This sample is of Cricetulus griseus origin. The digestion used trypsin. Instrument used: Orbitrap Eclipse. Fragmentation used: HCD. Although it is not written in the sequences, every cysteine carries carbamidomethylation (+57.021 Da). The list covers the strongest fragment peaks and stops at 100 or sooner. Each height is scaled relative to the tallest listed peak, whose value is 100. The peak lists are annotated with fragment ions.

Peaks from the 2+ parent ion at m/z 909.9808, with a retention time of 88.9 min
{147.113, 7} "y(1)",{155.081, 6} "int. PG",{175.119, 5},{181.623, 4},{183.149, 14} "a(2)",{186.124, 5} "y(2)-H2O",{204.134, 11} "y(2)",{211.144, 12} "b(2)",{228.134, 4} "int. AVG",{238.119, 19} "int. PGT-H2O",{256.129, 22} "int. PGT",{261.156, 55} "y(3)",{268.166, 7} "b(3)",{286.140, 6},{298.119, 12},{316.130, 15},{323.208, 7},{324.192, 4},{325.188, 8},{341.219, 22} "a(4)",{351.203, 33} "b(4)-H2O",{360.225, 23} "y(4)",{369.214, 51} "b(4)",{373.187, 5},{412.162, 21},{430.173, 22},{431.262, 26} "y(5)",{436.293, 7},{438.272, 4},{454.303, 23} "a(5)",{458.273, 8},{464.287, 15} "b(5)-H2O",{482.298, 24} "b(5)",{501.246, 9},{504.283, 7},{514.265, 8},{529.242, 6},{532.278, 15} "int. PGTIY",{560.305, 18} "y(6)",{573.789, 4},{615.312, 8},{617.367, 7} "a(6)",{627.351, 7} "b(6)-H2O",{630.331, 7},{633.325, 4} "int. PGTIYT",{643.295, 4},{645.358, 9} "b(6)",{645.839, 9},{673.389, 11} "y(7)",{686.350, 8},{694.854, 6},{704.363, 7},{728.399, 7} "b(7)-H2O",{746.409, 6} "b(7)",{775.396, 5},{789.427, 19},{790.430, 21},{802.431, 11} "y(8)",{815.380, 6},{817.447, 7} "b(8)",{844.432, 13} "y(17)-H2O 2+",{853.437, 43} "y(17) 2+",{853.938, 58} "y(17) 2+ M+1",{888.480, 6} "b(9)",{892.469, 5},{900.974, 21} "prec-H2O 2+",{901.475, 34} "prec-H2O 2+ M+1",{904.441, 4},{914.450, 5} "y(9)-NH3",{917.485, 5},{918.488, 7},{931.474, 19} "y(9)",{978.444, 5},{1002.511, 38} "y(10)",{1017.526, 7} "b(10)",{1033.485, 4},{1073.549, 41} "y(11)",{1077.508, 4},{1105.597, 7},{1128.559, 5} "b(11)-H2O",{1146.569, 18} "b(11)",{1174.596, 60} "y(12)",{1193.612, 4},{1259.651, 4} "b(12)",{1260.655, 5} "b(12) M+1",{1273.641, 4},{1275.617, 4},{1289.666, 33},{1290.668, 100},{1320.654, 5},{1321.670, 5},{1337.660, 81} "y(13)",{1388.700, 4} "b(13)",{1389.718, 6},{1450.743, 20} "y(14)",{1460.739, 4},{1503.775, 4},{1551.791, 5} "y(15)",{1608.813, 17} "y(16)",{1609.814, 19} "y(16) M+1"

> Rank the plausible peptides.
LPGTIYTAAEEIEAVGGK, 0.99
Probable co-eluting peptide: EWNVPFQQPSFPSVR (2+, m/z 909.45): 175.119 -> y(1) | 316.130 -> b(2) | 430.173 -> b(3) | 458.273 -> y(4) | 529.242 -> b(4) | 789.427 -> y(7) | 917.485 -> y(8) | 1289.666 -> y(11)